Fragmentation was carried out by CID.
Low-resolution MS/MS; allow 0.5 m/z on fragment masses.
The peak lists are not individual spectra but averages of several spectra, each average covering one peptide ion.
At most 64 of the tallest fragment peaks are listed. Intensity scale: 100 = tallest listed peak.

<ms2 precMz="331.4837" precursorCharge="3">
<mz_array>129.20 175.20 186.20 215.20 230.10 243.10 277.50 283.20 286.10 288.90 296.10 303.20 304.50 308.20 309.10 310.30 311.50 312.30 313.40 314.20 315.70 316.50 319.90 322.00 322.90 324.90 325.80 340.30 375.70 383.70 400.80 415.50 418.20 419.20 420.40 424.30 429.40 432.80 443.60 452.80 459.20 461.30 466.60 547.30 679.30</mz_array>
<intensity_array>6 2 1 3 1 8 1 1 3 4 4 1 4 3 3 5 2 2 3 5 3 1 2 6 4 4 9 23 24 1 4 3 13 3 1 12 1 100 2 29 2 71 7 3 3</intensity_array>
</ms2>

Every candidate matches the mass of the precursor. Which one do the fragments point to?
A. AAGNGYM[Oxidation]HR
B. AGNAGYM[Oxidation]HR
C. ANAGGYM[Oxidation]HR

B - AGNAGYM[Oxidation]HR.

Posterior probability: 0.99
Peak assignments: 129.20 b2, 175.20 y1, 215.20 a3, 243.10 b3, 312.30 y2, 314.20 b4, 325.80 prec-H2O+++, 340.30 y5++, 375.70 y6++, 432.80 y7++, 461.30 y8++, 679.30 y5